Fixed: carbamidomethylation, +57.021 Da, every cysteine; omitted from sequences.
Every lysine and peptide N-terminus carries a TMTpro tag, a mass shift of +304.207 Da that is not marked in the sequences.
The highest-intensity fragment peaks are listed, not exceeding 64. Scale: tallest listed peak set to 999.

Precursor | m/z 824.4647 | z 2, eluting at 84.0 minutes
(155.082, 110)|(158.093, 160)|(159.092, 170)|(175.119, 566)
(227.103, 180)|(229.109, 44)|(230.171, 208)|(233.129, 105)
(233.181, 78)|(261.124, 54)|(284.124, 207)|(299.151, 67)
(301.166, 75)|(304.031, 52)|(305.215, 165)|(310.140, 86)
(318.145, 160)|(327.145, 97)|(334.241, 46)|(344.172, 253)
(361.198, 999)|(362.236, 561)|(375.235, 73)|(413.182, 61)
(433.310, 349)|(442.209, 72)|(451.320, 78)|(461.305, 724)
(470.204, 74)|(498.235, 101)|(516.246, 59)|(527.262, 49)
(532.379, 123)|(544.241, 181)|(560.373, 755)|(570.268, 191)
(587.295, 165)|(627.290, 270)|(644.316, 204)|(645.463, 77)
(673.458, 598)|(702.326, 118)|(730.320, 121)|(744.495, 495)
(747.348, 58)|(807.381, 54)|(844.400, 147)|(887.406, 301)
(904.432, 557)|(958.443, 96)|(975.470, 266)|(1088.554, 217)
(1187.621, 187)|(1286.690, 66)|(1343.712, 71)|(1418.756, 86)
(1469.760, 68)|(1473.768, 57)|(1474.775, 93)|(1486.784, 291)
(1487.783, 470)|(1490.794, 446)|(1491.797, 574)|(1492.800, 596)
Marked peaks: 155.082 = int GP; 158.093 = y1-17; 159.092 = immonium W; 175.119 = y1; 227.103 = int PE; 233.129 = int PY-28; 261.124 = int PY; 284.124 = int GPE; 305.215 = cleaved tag; 318.145 = int PYG; 334.241 = a1; 344.172 = y2-17; 361.198 = y2; 362.236 = b1; 413.182 = int PEW; 433.310 = a2; 461.305 = b2; 470.204 = int GPEW; 532.379 = a3; 544.241 = int PYGPE; 560.373 = b3; 570.268 = y4-17; 587.295 = y4; 627.290 = y5-17; 644.316 = y5; 645.463 = a4; 673.458 = b4; 730.320 = int PYGPEW; 744.495 = b5; 807.381 = y6; 887.406 = y7-17; 904.432 = y7; 958.443 = y8-17; 975.470 = y8; 1088.554 = y9; 1187.621 = y10; 1286.690 = y11
Ranked matches:
1. GVVLAPYGPEWR (almost certain)
Elemental formula: C72[13C]7H119N17[15N]2O19
Mass error: +2.6 ppm
Share of listed intensity explained: 70%
Backbone bonds with an ion: 10 of 11
Order not fixed by the main ion series: P9-E10

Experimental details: Organism: Rattus norvegicus. Sample details: strain: Wistar (RjHan:WI), male; material: liver; fraction: 1. Cleaved with trypsin. Instrument: Q Exactive HF (fragmentation by HCD).